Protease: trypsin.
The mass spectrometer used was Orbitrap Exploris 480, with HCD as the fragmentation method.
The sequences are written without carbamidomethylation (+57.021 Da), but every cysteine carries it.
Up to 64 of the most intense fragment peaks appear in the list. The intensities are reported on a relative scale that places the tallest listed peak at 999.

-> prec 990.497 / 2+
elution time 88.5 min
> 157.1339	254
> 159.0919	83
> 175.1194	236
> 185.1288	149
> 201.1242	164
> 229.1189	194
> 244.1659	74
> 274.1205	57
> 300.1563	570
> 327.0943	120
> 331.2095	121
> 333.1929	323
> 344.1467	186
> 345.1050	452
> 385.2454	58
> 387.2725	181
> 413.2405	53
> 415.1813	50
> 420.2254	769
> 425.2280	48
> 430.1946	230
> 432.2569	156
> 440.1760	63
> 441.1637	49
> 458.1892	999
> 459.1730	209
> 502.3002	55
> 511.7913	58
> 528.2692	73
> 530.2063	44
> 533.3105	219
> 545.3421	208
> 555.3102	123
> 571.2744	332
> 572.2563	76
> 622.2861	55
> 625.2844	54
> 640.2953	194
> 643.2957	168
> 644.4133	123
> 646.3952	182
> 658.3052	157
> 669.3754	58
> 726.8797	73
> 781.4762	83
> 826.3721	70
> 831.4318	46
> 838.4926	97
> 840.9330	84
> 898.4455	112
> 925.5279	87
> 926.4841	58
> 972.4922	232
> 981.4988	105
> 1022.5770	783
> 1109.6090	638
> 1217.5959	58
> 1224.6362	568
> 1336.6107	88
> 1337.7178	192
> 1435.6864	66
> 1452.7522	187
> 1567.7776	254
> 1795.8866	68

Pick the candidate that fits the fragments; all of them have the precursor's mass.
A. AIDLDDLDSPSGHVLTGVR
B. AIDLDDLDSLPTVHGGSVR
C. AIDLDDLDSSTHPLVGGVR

The peptide is AIDLDDLDSPSGHVLTGVR (A). The b and y ion matches total 27 for A, 19 for B and 20 for C.

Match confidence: 0.90
Labelled peaks: 1022.58 y(10), 1109.61 y(11), 300.16 b(3), 1224.64 y(12), 1567.78 y(15), 157.13 a(2), 175.12 y(1), 459.17 internal DLDD, 545.34 y(5), 229.12 internal ID, 1337.72 y(13), 1452.75 y(14), 344.15 internal DLD, 643.30 b(6), 201.12 internal ID-CO, 432.26 y(4), 185.13 b(2), 555.31 y(11)²⁺, 644.41 y(6), 331.21 y(3), 898.45 y(17)²⁺, 981.50 prec-H2O²⁺, 838.49 y(8), 1336.61 b(13), 925.53 y(9), 840.93 y(16)²⁺, 781.48 y(7), 726.88 y(14)²⁺, 528.27 b(5), 1795.89 y(17), 1435.69 b(14), 385.25 a(4), 511.79 y(10)²⁺, 625.28 b(6)-H2O, 413.24 b(4)